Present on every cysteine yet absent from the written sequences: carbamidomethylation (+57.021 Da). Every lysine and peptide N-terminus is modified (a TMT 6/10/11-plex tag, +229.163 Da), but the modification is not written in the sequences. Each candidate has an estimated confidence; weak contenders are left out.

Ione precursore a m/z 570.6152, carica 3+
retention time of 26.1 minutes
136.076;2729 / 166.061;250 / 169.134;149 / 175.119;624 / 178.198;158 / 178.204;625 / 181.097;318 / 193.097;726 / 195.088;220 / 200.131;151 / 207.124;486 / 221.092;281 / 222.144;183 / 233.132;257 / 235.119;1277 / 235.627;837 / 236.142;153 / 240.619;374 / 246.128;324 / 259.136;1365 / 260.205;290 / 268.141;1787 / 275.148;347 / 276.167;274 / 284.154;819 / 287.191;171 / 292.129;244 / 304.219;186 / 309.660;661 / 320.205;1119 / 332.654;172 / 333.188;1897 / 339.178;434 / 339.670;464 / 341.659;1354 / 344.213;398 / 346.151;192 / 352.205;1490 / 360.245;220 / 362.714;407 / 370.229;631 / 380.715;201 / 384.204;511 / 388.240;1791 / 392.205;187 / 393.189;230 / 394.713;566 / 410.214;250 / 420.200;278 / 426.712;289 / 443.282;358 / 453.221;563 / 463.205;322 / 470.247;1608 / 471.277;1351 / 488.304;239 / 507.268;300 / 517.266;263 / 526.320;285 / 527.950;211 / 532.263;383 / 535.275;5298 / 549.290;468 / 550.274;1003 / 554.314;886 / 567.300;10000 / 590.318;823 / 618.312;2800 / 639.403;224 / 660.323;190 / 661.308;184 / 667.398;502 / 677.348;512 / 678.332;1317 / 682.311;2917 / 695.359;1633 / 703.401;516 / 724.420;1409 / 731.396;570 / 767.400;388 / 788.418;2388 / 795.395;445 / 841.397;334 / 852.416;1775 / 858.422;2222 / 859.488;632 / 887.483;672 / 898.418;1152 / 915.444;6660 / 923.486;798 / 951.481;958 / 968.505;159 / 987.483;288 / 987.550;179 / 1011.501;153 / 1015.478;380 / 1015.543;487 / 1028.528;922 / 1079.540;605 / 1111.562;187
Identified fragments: imm. Y (136.076) | y1 (175.119) | int GY-CO (193.097) | int HG (195.088) | int PH-CO (207.124) | int GY (221.092) | int PH (235.119) | y4++ (235.627) | y5-H2O++ (275.148) | y2 (276.167) | y5++ (284.154) | b1 (287.191) | int YQ (292.129) | y3 (333.188) | y6-H2O++ (339.178) | y6-NH3++ (339.670) | a2 (360.245) | b2-H2O (370.229) | b2 (388.240) | int PHGT (393.189) | int QPHG (420.200) | y4-NH3 (453.221) | y4 (470.247) | b3-CH4SO (471.277) | b3-H2O (517.266) | b3 (535.275) | y5-H2O (549.290) | y5-NH3 (550.274) | y5 (567.300) | b4-CH4SO (618.312) | y6-H2O (677.348) | y6-NH3 (678.332) | b4 (682.311) | y6 (695.359) | b5-CH4SO (731.396) | a5 (767.400) | b6-CH4SO (788.418) | b5 (795.395) | y7-NH3 (841.397) | b6 (852.416) | y7 (858.422) | y8-NH3 (898.418) | y8 (915.444) | b7-CH4SO (951.481) | a7 (987.483) | y9-NH3 (1011.501) | b7 (1015.478) | y9 (1028.528) | b8-CH4SO (1079.540) | y10-CH4SO (1111.562)
Best hit: GTM[+15.9949]M[+15.9949]IGYQPHGTR
Assignment confidence: almost certain, 99%
Alternatives: n/a
Modifications: oxidation on M3 and oxidation on M4; Formula: C69[13C]4H117N20[15N]O22S2; Error: +0.6 ppm; Explained intensity: 73%; Residues the ladder does not order: none

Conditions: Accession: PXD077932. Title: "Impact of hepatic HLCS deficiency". Sample from Mus musculus. Digestion was done with trypsin. The fragmentation method was HCD, and the measurements were made on Orbitrap Fusion Lumos.